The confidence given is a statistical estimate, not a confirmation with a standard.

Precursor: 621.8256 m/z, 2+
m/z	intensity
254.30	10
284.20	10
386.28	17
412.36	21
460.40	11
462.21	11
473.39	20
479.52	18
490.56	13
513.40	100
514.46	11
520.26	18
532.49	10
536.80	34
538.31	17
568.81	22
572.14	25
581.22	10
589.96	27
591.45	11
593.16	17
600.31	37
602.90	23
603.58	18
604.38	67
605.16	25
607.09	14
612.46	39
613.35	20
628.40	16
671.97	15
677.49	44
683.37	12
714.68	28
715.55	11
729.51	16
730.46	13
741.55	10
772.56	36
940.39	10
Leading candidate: VADGNASDPLKR
Est. probability: 99%
Modified residues: none; Theoretical neutral mass: 1241.6364 Da; Precursor error: +0.2 ppm; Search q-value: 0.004; Neutral mass: 1241.637 Da
Peak assignments:
254.30	10	none
284.20	10	none
386.28	17	none
412.36	21	none
460.40	11	none
462.21	11	none
473.39	20	none
479.52	18	y9^2
490.56	13	none
513.40	100	y4
514.46	11	y4 isotope
520.26	18	none
532.49	10	none
536.80	34	y10^2
538.31	17	none
568.81	22	none
572.14	25	none
581.22	10	none
589.96	27	none
591.45	11	none
593.16	17	none
600.31	37	none
602.90	23	none
603.58	18	none
604.38	67	none
605.16	25	none
607.09	14	none
612.46	39	precursor-H2O^2
613.35	20	none
628.40	16	y5
671.97	15	none
677.49	44	none
683.37	12	none
714.68	28	none
715.55	11	none
729.51	16	none
730.46	13	none
741.55	10	none
772.56	36	none
940.39	10	b10

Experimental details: Species in the dataset: Bathymodiolus thermophilus and Bathymodiolus azoricus. Sample details: material: gill tissue. The proteins underwent trypsin digestion. Fragment masses are of low resolution, good to about 0.5 m/z.